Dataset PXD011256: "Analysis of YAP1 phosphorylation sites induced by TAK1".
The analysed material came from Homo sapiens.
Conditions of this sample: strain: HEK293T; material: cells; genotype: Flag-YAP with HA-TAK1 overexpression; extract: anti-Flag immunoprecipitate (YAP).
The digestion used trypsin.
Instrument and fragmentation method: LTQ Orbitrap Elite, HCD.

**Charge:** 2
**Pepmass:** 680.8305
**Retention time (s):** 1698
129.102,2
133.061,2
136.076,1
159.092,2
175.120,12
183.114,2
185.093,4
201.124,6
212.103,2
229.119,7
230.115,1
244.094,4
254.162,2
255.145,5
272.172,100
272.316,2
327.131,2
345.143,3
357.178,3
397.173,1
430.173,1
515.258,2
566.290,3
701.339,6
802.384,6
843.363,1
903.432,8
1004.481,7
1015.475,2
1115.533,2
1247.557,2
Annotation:
- 175.120: y_1
- 272.172: y_2
- 515.258: y_4
- 701.339: y_5
- 802.384: y_6
- 903.432: y_7
- 1004.481: y_8
- 1247.557: y_10
- 229.119: b_2
- 357.178: b_3
- 254.162: y_2-H2O
- 255.145: y_2-NH3
- 201.124: a_2
- 212.103: int(QT-H2O)
- 230.115: int(QT)
- 244.094: int(DQ)
- 327.131: int(DQT-H2O)
- 345.143: int(DQT)
- 430.173: int(WQD)
- 159.092: imm W
Candidate peptides:
1. IDQTTTWQDPR, 0.99
Calculated monoisotopic mass: 1359.6419 Da
Mass error: +3.3 ppm
Intensity explained: 89%
Bond coverage: 9 of 10
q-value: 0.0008
Protein: Transcriptional coactivator YAP1 (YAP1, P46937)
Position in protein: 193-203
Protein's organism: Homo sapiens